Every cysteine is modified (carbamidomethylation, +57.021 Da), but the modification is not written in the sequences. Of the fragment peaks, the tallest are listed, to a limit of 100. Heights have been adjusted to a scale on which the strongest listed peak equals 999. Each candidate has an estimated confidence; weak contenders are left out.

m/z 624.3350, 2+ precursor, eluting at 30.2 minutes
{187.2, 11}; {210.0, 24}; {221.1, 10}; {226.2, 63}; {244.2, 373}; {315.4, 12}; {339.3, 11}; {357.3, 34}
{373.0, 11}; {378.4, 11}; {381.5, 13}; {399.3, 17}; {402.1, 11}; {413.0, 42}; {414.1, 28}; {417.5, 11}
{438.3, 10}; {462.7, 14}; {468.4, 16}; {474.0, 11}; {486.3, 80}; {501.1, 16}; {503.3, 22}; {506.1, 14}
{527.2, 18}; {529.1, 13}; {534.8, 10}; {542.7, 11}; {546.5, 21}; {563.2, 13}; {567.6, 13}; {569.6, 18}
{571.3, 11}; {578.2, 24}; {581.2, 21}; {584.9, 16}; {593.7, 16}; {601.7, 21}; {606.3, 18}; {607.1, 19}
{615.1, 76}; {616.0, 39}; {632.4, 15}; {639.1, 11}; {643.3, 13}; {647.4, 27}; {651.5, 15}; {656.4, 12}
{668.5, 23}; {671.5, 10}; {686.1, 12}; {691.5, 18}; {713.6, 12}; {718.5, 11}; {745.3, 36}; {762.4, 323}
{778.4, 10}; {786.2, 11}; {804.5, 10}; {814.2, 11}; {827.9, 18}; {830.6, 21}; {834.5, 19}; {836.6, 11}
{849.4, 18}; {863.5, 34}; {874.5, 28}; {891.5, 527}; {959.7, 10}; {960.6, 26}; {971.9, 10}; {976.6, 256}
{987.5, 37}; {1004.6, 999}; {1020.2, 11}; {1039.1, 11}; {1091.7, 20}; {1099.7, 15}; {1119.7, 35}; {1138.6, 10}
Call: RIEFTDELPK (secure)
Modified residues: none; Formula: C56H90N14O18; Error: -0.2 ppm; Intensity explained: 72%; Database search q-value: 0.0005; Measured neutral mass: 1246.655 Da; Residues the ladder does not order: R1-T5, P9-K10
Fragment matches: 244.2 [y2] | 357.3 [y3] | 486.3 [y4] | 647.4 [b5] | 762.4 [b6] | 891.5 [b7] | 1004.6 [b8] | 226.2 [y2-H2O] | 960.6 [y8-H2O] | 745.3 [b6-NH3] | 874.5 [b7-NH3] | 987.5 [b8-NH3] | 863.5 [a7] | 976.6 [a8]

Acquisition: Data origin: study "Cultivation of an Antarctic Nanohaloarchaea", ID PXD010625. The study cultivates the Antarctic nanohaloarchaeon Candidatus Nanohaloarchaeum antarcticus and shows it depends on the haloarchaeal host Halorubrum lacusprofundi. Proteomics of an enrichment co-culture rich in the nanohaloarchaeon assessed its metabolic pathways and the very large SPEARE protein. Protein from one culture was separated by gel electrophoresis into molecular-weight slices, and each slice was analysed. Sample conditions: run type: fraction series; organism: Candidatus Nanohaloarchaeum antarcticus with Halorubrum lacusprofundi (enrichment co-culture); material: cells (whole cell protein extract); extract: SDS-PAGE gel slice, in-gel trypsin digest; fraction: gel slice 175-315 kDa. Peptides were produced with trypsin as the protease. Tandem mass spectra were obtained on Orbitrap Fusion Lumos. Fragment masses are of low resolution, good to about 0.5 m/z.